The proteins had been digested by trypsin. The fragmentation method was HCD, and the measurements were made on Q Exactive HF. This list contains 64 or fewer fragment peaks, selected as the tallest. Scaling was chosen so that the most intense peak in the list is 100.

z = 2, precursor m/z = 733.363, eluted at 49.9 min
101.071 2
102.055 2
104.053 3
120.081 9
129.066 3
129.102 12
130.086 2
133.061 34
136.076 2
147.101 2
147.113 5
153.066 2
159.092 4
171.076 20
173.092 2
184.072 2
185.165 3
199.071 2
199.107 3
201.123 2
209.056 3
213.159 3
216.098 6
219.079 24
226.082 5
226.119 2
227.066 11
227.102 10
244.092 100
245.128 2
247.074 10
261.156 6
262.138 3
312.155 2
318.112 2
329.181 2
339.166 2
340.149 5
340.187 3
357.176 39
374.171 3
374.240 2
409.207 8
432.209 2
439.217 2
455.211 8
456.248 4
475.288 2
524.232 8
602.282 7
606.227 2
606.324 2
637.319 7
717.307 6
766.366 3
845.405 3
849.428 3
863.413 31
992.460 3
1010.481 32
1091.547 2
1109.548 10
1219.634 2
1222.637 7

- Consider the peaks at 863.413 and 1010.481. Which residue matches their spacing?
  Between the peaks lies a gap of 147.068, matching phenylalanine (F), for which the residue mass is 147.068.

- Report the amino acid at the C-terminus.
  Lysine, K.

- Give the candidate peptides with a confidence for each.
  1. DQLVFPEIDFDK (0.99)

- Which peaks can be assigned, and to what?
  immonium Q (101.071) | immonium E (102.055) | immonium F (120.081) | y1-H2O (129.102) | y1-NH3 (130.086) | y1 (147.113) | internal-LV-CO (185.165) | internal-PE-CO (199.107) | internal-LV (213.159) | a2 (216.098) | b2-H2O (226.082) | b2-NH3 (227.066) | internal-PE (227.102) | b2 (244.092) | internal-FP (245.128) | y2 (262.138) | a3 (329.181) | b3-H2O (339.166) | b3-NH3 (340.149) | internal-PEI (340.187) | b3 (357.176) | internal-FPE (374.171) | y3 (409.207) | y7^2+ (432.209) | b4-NH3 (439.217) | internal-PEID (455.211) | b4 (456.248) | y4 (524.232) | internal-PEIDF (602.282) | y5 (637.319) | internal-PEIDFD (717.307) | y6 (766.366) | y7-H2O (845.405) | y7 (863.413) | y8-H2O (992.460) | y8 (1010.481) | y9-H2O (1091.547) | y9 (1109.548) | y10 (1222.637)

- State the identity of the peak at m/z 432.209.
  The signal at m/z 432.209 corresponds to y7^2+, namely the last 7 residues (PEIDFDK), charge 2+.

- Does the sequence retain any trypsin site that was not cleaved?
  The peptide contains none.

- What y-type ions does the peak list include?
  y1, y2, y3, y4, y5, y6, y7, y8, y9 and y10.

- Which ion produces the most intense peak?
  That peak, m/z 244.092, is b2: the first 2 residues (DQ), charge 1+.